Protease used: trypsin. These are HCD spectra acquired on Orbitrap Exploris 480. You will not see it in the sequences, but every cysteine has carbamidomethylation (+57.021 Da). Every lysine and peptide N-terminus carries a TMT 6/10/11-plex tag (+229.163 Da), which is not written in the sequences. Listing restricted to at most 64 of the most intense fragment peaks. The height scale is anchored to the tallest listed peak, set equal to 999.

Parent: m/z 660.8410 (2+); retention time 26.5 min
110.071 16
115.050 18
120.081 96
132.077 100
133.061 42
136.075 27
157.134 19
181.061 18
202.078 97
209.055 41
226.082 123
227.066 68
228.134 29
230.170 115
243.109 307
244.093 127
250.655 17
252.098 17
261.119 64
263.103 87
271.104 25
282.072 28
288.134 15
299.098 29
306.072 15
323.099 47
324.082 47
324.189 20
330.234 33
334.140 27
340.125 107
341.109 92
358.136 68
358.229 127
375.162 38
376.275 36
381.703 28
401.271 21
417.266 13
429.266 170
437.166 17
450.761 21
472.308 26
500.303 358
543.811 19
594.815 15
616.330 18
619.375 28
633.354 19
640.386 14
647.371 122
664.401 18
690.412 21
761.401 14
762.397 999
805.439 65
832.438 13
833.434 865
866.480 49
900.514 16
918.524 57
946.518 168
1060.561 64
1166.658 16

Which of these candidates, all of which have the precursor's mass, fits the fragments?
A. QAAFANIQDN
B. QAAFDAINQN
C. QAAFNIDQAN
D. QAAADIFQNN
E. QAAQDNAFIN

B. How many b and y ions match? 6 for A, 11 for B, 6 for C, 6 for D and 4 for E.

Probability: 0.99
Labelled peaks: 133.06 = y1, 261.12 = y2, 375.16 = y3, 358.23 = b1, 429.27 = b2, 500.30 = b3, 647.37 = b4, 762.40 = b5, 833.43 = b6, 946.52 = b7, 1060.56 = b8, 115.05 = y1-H2O, 243.11 = y2-H2O, 244.09 = y2-NH3, 358.14 = y3-NH3, 330.23 = a1, 401.27 = a2, 472.31 = a3, 619.38 = a4, 805.44 = a6, 918.52 = a7, 228.13 = int. IN, 263.10 = int. FD, 334.14 = int. AFD, 120.08 = F immonium, 230.17 = tag ion